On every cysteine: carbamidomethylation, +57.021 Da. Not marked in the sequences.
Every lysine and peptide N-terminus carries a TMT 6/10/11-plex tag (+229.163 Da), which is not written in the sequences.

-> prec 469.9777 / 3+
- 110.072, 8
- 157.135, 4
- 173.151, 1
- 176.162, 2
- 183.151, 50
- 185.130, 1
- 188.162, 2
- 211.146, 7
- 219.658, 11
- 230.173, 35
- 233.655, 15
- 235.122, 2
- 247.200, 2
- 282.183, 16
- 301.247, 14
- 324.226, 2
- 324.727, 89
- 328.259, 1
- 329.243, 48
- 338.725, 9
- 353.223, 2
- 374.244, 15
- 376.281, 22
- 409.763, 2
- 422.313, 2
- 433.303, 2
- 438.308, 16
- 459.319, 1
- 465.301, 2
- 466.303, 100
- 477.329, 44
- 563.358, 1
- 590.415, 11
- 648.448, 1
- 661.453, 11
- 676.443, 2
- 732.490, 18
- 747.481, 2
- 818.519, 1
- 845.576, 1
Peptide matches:
* VHPIAAITK, near certain, 99%
Mods: only the fixed ones
Chemical formula: C60[13C]8H116N14[15N]2O15
Precursor error: +6.9 ppm
Protein: Dihydroorotase (pyrC, B8FT12)
Organism: Desulfitobacterium hafniense
Neutral mass: 1406.911 Da
Peak annotations:
y1+ 376.281
y2+ 477.329
y3+ 590.415
y4+ 661.453
y5+ 732.490
y6+ 845.576
b1+ 329.243
b2+ 466.303
b2++ 233.655
b3+ 563.358
b3++ 282.183
b4+ 676.443
b4++ 338.725
b5+ 747.481
b5++ 374.244
b6+ 818.519
b6++ 409.763
y2-H2O+ 459.319
a1+ 301.247
a2+ 438.308
a4+ 648.448
int(IA-CO) 157.135
int(PI-CO) 183.151
int(IA) 185.130
int(PI) 211.146
int(HP) 235.122
int(PIAA) 353.223
imm H 110.072
intact tag 230.173

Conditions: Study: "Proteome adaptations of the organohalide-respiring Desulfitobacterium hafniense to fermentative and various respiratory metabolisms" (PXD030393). The sample is from Desulfitobacterium hafniense DCB-2. Conditions of this sample: strain: DCB-2; material: cells; extract: OFF-Gel peptide fraction; fraction: 12. The protease used was trypsin. Instrument: Orbitrap Fusion Lumos (fragmentation by HCD).